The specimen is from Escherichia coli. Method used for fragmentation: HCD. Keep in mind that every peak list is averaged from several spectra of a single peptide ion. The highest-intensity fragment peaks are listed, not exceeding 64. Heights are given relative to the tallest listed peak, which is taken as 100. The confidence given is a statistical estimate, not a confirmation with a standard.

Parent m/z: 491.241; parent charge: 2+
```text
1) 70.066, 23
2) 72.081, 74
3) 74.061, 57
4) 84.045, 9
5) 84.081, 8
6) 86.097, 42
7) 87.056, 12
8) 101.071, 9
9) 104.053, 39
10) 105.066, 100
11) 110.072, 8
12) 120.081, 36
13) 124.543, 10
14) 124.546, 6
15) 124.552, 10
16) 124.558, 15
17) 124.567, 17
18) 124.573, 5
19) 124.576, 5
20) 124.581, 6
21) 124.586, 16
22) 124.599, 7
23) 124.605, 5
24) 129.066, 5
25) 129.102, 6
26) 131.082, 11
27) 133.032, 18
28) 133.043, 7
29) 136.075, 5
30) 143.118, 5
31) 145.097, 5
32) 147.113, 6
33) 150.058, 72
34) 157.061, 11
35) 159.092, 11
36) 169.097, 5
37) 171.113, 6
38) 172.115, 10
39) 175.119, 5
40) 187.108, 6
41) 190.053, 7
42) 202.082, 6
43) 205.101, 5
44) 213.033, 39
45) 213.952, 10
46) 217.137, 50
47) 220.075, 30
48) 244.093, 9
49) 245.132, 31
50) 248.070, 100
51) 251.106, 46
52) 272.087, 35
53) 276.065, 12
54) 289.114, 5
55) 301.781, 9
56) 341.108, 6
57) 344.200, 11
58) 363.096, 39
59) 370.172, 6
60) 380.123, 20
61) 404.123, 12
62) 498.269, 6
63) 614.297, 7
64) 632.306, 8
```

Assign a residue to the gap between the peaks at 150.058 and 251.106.
The step is 101.048; threonine (T) has residue mass 101.048 and matches it.

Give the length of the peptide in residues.
It contains 9 residues.

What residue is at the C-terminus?
Methionine, written M.

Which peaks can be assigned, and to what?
[(72.081, "Imm-V"), (150.058, "y1"), (74.061, "Imm-T"), (217.137, "a2"), (251.106, "y2"), (86.097, "Imm-L/I"), (104.053, "Imm-M"), (245.132, "b2"), (87.056, "Imm-N"), (344.200, "b3"), (632.306, "b6"), (614.297, "b6-H2O"), (289.114, "internal-SSN")]

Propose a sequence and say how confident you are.
  MLVSSNVTM (confidence 99%)

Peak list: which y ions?
y1 and y2.

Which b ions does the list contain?
b2, b3 and b6.

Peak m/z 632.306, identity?
m/z 632.306 = b6; the first 6 residues (MLVSSN), charge 1+.